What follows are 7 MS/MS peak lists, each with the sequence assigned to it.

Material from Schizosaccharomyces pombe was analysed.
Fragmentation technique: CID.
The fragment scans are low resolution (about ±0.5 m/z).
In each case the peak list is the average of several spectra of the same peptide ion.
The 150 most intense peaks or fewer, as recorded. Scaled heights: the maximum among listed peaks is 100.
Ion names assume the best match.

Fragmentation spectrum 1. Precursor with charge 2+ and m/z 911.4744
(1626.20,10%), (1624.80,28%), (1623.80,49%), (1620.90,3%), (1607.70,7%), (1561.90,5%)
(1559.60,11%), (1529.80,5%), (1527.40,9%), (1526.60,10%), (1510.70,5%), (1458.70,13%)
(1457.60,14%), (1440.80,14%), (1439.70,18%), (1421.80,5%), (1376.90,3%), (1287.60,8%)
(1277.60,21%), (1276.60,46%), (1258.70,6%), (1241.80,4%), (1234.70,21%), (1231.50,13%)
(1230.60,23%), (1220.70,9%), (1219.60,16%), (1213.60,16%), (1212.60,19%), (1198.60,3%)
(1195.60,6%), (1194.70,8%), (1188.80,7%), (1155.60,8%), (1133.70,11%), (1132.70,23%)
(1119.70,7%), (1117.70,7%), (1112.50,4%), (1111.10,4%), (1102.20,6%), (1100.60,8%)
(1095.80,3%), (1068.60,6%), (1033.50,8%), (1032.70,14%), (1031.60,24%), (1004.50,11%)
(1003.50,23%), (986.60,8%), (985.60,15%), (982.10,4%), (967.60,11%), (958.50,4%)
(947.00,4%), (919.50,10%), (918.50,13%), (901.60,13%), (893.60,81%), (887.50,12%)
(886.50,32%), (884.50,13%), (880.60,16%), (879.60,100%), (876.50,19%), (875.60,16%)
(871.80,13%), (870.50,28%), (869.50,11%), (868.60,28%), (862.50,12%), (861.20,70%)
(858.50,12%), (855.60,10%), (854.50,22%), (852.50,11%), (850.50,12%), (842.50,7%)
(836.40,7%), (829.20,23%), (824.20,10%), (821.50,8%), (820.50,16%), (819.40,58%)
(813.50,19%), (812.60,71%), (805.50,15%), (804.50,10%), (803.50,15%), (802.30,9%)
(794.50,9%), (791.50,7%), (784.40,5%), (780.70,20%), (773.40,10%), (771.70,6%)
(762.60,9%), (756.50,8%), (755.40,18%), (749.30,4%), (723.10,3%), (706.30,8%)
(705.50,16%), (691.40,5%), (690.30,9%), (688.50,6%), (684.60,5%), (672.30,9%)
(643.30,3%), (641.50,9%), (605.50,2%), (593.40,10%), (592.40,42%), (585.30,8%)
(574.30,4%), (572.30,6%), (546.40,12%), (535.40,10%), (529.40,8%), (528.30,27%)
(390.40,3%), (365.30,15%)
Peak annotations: y5 535.40, y6 592.40, y7 705.50, y8 819.40, y9 918.50, y10 1031.60, y11 1132.70, y12 1219.60, y13 1276.60, y14 1439.70, y16 1623.80, y16²⁺ 812.60, y17²⁺ 861.20, b7 690.30, b10 1003.50, b12 1230.60, b13 1287.60, b15 1457.60, y6-H2O 574.30, y13-H2O 1258.70, y14-H2O 1421.80, b5-H2O 528.30, b6-H2O 585.30, b7-H2O 672.30, b8-H2O 773.40, b9-H2O 886.50, b11-NH3 1100.60, b12-H2O 1212.60, b16-H2O 1510.70, y3 or b4-H2O 365.30, b5-H2O M+1 529.40, y6 M+1 593.40, b7 M+1 691.40, y8 M+1 820.50, b9-H2O M+1 887.50, b10 M+1 1004.50, y10 M+1 1032.70, y11 M+1 1133.70, y12 M+1 1220.70, b12 M+1 1231.50, y13 M+1 1277.60, y14 M+1 1440.80, b15 M+1 1458.70, y16 M+1 1624.80
Plausible peptides: {"TPPSYGSTIVNIGGIAM[Oxidation]K": 0.99}
Chemical formula: C80H132N20O26S

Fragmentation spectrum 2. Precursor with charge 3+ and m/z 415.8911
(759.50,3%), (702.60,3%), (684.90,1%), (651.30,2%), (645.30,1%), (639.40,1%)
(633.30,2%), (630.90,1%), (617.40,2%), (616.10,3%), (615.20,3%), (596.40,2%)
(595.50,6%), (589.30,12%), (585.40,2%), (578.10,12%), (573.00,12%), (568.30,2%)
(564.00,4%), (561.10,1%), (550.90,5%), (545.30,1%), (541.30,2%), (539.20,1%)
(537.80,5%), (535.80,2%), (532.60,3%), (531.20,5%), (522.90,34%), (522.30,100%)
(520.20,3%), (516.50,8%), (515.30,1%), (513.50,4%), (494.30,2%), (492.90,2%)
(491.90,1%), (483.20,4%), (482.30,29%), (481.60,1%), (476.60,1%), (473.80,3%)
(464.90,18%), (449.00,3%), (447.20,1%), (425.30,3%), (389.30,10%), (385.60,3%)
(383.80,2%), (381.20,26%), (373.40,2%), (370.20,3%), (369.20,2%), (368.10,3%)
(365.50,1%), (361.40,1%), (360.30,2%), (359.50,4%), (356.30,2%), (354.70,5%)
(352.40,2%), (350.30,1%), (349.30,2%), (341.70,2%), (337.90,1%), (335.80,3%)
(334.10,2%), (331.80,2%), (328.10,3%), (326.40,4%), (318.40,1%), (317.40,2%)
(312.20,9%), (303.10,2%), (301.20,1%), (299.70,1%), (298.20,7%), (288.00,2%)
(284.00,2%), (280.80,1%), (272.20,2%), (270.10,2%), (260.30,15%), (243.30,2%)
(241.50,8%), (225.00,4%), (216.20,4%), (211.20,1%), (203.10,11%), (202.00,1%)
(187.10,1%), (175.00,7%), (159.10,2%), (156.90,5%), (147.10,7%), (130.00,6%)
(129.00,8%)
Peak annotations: y2 312.20, y3 425.30, y4 482.30, y5 595.50, y5²⁺ 298.20, y6²⁺ 354.70, y8²⁺ 464.90, y9²⁺ 522.30, y10²⁺ 573.00, b2 203.10, y4 M+1 483.20, y5 M+1 596.40
Plausible peptides: {"TTDGYLLGLHR": 0.99}
Chemical formula: C55H88N16O17

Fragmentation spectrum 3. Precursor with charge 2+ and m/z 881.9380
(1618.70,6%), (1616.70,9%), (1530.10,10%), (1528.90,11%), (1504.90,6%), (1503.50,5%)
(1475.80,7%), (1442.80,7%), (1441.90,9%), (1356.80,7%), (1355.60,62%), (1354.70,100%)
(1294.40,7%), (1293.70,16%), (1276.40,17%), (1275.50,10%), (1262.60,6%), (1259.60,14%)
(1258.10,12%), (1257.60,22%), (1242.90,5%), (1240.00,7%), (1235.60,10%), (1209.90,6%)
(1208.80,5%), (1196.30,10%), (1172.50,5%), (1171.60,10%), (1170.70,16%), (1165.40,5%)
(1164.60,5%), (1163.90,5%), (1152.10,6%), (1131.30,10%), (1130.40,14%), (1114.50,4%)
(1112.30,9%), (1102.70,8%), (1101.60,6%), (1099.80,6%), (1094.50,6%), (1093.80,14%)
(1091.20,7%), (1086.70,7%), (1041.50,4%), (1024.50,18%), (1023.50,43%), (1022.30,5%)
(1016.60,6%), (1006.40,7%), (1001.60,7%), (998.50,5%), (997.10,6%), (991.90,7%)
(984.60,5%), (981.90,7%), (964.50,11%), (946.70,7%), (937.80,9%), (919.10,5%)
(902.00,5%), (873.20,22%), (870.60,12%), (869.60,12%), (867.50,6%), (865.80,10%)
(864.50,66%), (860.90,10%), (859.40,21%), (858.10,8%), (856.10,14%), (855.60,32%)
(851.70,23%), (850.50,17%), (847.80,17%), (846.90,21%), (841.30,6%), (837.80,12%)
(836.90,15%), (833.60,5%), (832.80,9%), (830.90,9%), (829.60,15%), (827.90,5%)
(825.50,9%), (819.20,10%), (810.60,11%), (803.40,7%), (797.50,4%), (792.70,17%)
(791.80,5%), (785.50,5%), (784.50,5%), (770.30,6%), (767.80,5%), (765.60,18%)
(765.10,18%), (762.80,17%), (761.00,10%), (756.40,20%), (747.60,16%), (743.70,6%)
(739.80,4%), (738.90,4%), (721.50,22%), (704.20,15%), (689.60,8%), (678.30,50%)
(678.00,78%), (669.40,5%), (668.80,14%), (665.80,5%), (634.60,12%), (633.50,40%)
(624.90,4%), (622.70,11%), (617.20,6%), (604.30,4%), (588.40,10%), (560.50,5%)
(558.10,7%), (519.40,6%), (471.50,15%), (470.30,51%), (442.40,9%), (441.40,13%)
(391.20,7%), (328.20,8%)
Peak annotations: y4 470.30, y5 633.50, y8 1023.50, y9 1170.70, y10 1257.60, y11 1354.70, y11²⁺ 678.00, y12²⁺ 721.50, y13 1528.90, y13²⁺ 765.10, b10 1130.40, b14 1616.70, b4-H2O 391.20, b11-H2O 1275.50, b11-NH3 1276.40, y7-NH3 or a8 859.40, prec-H2O²⁺ 873.20, y5 M+1 634.60, y8 M+1 1024.50, b10 M+1 1131.30, y9 M+1 1171.60, y11 M+1 1355.60, y13 M+1 1530.10
Plausible peptides: {"YASSPSFFNEYPILK": 0.99}
Chemical formula: C85H119N17O24

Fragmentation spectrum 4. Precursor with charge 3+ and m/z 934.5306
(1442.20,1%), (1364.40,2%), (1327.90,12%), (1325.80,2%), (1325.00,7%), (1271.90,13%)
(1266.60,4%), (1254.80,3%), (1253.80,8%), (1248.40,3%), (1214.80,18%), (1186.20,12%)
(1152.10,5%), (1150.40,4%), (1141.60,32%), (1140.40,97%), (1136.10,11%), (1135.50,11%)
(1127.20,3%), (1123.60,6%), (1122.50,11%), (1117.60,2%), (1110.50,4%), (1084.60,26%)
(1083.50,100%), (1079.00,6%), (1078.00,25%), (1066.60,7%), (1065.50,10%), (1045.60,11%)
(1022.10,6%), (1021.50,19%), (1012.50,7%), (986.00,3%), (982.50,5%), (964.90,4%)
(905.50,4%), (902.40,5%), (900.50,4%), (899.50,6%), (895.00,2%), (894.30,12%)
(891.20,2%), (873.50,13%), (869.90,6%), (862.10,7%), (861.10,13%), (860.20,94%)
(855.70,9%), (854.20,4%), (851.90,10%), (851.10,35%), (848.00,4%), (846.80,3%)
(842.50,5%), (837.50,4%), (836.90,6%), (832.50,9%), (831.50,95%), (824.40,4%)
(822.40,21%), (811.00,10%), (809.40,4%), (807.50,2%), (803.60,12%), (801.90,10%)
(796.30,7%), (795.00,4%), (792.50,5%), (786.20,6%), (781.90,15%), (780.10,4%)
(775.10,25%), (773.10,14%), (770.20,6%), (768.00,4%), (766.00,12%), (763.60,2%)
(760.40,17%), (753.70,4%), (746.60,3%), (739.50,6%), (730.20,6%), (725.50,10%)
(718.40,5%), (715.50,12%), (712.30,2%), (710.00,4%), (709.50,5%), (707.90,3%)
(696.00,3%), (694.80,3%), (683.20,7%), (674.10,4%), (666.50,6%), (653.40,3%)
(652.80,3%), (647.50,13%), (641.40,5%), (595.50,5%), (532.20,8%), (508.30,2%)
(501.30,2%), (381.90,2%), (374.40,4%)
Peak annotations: y5 532.20, y6 647.50, y7 760.40, y8 873.50, y10 1083.50, y11 1140.40, y12 1253.80, b14²⁺ 739.50, b15²⁺ 775.10, b16²⁺ 831.50, b17²⁺ 860.20, b20²⁺ 1021.50, b21²⁺ 1078.00, b22²⁺ 1135.50, b23²⁺ 1186.20, b24²⁺ 1214.80, b25²⁺ 1271.90, y21-H2O²⁺ 1045.60, b15-H2O²⁺ 766.00, b16-H2O²⁺ 822.40, b17-H2O²⁺ 851.10, y10 M+1 1084.60, y11 M+1 1141.60, y12 M+1 1254.80
Plausible peptides: {"VSELHQTATNLAVLALGPILIDTGNLK": 0.99}
Chemical formula: C125H213N33O39

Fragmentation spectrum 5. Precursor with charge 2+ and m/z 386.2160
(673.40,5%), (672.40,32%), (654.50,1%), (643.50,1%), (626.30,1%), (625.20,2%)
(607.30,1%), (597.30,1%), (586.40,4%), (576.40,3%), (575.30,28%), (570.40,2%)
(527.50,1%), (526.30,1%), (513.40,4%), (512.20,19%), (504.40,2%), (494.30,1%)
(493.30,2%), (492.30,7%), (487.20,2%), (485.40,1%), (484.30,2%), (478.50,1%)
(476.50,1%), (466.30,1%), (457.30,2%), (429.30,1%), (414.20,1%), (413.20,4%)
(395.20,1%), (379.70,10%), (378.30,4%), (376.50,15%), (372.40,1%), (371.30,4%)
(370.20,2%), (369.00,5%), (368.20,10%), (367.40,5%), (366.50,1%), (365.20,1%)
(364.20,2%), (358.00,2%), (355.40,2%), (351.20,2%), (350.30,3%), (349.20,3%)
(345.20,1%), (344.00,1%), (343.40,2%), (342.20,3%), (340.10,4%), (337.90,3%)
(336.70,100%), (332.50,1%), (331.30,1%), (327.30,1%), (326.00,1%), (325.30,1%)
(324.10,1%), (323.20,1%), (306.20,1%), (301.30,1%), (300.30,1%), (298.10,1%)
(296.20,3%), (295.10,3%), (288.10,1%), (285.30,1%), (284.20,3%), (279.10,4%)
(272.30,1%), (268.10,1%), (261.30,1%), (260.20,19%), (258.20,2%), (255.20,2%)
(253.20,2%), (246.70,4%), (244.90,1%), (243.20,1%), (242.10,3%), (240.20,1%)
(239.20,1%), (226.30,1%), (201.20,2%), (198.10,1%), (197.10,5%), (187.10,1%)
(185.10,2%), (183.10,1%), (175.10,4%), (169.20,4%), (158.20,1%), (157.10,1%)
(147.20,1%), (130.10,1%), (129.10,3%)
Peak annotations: y2 260.20, y5 575.30, y6 672.40, y6²⁺ 336.70, b2 197.10, b5 512.20, y1-H2O 129.10, y3-H2O 371.30, a2 169.20, y3-H2O M+1 372.40, y5 M+1 576.40, y6 M+1 673.40
Plausible peptides: {"VPADELK": 0.98}
Chemical formula: C34H58N8O12

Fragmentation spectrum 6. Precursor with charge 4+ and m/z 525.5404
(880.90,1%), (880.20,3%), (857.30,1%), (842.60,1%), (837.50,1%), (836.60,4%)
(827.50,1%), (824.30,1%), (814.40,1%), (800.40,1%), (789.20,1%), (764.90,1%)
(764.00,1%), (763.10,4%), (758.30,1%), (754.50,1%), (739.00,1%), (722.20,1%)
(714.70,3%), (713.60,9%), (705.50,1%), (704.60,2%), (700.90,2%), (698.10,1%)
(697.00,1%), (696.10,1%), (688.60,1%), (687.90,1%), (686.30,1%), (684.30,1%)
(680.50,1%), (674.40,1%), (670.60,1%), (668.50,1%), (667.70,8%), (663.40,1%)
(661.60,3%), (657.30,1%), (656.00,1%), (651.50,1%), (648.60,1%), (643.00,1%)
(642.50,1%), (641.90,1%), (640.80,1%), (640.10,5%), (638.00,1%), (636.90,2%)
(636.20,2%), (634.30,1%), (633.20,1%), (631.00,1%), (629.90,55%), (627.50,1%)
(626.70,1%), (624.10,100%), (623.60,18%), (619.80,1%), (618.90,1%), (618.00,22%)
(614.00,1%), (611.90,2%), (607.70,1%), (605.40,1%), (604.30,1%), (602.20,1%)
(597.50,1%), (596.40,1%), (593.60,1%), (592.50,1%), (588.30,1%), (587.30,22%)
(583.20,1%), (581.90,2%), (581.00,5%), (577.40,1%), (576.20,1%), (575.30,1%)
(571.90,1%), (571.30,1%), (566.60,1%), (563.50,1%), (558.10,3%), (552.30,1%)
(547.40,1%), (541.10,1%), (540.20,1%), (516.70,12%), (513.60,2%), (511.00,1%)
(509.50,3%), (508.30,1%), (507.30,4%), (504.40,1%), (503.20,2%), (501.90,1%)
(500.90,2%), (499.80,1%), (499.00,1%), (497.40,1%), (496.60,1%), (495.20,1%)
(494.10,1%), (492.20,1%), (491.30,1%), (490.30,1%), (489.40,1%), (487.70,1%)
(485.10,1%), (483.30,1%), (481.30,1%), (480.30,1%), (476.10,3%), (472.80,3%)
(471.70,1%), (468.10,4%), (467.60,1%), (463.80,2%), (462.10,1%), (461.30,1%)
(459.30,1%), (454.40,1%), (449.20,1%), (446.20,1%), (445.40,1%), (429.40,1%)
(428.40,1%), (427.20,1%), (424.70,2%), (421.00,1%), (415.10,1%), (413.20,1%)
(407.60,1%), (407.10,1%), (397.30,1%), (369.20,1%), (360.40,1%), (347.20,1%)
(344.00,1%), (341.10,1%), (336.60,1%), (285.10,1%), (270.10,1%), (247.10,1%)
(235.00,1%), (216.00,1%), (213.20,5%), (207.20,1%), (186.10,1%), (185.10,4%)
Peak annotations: y11²⁺ 640.10, y12²⁺ 713.60, y12³⁺ 476.10, y13²⁺ 763.10, y14²⁺ 836.60, y15²⁺ 880.20, b2 213.20, a2 185.10, y16-H2O³⁺ or y16-NH3³⁺ 624.10
Plausible peptides: {"VLQSFVFSLHVHTSTLQR": 0.99}
Chemical formula: C96H151N27O26

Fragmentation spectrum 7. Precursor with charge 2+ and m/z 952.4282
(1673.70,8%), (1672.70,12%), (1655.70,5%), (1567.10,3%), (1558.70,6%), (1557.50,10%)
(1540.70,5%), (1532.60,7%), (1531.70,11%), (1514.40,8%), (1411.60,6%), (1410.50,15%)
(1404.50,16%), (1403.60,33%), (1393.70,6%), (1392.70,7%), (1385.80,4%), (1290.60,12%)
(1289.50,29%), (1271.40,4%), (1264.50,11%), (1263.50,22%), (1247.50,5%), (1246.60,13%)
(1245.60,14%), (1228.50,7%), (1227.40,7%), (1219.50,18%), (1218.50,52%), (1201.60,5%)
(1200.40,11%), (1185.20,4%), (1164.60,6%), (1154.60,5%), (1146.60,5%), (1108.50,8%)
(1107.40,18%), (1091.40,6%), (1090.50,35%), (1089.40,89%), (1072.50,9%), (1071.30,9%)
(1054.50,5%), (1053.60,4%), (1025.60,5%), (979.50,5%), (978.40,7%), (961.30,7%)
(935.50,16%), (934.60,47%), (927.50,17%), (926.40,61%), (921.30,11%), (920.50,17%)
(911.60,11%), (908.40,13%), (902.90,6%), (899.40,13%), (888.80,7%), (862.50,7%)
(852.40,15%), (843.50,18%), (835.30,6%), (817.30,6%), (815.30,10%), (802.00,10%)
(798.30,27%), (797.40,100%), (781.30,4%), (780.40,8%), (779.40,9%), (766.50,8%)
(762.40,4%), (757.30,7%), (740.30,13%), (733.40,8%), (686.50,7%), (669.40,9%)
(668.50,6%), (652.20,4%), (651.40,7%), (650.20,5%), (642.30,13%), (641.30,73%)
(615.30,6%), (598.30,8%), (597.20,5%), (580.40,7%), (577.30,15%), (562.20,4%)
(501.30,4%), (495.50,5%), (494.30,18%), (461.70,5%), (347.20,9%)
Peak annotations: y3 347.20, y4 494.30, y5 641.30, y6 740.30, y7 797.40, y8 926.40, y9 1089.40, y10 1218.50, y11 1289.50, y12 1403.60, y13 1531.70, y13²⁺ 766.50, y14²⁺ 802.00, y15²⁺ 852.40, y16²⁺ 902.90, b5 501.30, b6 615.30, b8 815.30, b9 978.40, b10 1107.40, b11 1164.60, b12 1263.50, b13 1410.50, b15 1672.70, y7-H2O 779.40, y8-H2O 908.40, y10-H2O 1200.40, y15-H2O²⁺ 843.50, b6-H2O 597.20, b6-NH3 598.30, b7-NH3 669.40, b11-H2O 1146.60, b12-H2O 1245.60, b13-H2O 1392.70, b14-NH3 1540.70, b15-NH3 1655.70, y5 M+1 642.30, y7 M+1 798.30, y8 M+1 927.50, b9 M+1 979.50, y9 M+1 1090.50, b10 M+1 1108.50, y10-H2O M+1 1201.60, y10 M+1 1219.50, b12-H2O M+1 1246.60, b12 M+1 1264.50, y11 M+1 1290.60, y12 M+1 1404.50, b13 M+1 1411.60, y13 M+1 1532.60, b15 M+1 1673.70
Plausible peptides: {"VTTAQNAEYEGVM[Oxidation]FDGR": 0.99}
Chemical formula: C80H122N22O30S